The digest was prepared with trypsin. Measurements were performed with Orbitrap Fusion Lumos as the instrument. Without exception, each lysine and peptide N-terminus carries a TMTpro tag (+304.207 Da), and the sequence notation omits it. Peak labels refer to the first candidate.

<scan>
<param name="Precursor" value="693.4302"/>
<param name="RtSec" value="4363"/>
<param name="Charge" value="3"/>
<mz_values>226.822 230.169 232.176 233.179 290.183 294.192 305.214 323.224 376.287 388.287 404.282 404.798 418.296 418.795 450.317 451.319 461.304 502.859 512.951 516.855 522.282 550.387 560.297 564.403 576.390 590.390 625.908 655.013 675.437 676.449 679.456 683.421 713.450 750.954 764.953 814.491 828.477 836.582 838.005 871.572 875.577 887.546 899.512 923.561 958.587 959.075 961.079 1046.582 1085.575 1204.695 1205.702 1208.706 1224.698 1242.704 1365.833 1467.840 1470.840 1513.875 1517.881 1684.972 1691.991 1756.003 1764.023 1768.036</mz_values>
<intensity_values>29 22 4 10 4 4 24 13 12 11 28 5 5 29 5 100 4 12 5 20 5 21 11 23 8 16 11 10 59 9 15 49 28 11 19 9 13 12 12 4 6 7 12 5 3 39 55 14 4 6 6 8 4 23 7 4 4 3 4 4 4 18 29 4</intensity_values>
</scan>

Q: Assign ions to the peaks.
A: cleaved tag = 305.214; a1 = 376.287; b1 = 404.282; b2(2+) = 418.795; y1 = 451.319; b4(2+) = 516.855; y2 = 550.387; b5(2+) = 590.390; b6(2+) = 625.908; b7(2+) = 683.421; y3 = 713.450; b8(2+) = 764.953; b9(2+) = 814.491; y4 = 828.477; b2 = 836.582; y9(2+) = 838.005; y5 = 899.512; y6 = 1046.582; y8-18 = 1224.698; y8 = 1242.704; b7 = 1365.833

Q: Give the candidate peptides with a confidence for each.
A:
  VKPVFADYVK	confident, 99%

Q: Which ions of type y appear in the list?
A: y1, y2, y3, y4, y5, y6, y8 and y9.

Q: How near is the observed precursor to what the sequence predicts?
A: Computed m/z 693.4325, giving -3.3 ppm error.